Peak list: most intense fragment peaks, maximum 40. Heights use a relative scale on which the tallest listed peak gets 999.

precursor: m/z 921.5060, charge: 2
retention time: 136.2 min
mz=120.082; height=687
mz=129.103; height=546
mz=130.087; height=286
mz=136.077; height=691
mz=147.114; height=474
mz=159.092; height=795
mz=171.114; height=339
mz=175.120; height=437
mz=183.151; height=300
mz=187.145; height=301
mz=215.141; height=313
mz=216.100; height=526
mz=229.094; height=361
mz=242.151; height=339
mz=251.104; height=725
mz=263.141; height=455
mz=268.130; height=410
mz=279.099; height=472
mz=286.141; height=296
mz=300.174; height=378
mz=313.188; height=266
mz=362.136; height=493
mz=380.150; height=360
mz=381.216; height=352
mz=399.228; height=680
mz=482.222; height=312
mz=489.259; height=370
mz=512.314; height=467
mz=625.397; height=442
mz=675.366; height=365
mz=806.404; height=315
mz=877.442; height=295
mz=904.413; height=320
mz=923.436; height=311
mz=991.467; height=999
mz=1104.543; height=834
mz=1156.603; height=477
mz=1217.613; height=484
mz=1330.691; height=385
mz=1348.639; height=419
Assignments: 147.114 (y1) | 482.222 (y4) | 904.413 (y8) | 1104.543 (y10) | 1217.613 (y11) | 1330.691 (y12) | 399.228 (b4) | 512.314 (b5) | 625.397 (b6) | 129.103 (y1-H2O) | 130.087 (y1-NH3) | 381.216 (b4-H2O) | 183.151 (a2) | 268.130 (internal PST-H2O) | 286.141 (internal PST) | 136.077 (imm. Y)
Peptide call: IPSTLLILSSAYTYGDK - 0.90
Mods: none
Molecular formula: C85H136N18O27
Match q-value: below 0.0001
Source protein: Mrs7p (MRS7, A0A1D8PCG9)
Protein's organism: Candida albicans
Neutral mass: 1840.997 Da
Stretches of unproven order: I1-T4, L8-S9, S10-T13, Y14-D16
Likely co-fragmented peptide: DYTLDELNAMSVWQR/2 at m/z 920.93, with 175.120 (y1) | 279.099 (b2) | 380.150 (b3) | 489.259 (y3) | 675.366 (y5) | 806.404 (y6) | 877.442 (y7) | 1348.639 (y11)

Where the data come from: The biological source of the sample is Candida albicans. Sample details: material: isolated mitochondria; extract: FASP trypsin digest. The protease here was trypsin. Tandem mass spectra were obtained on LTQ Orbitrap Elite by means of HCD fragmentation.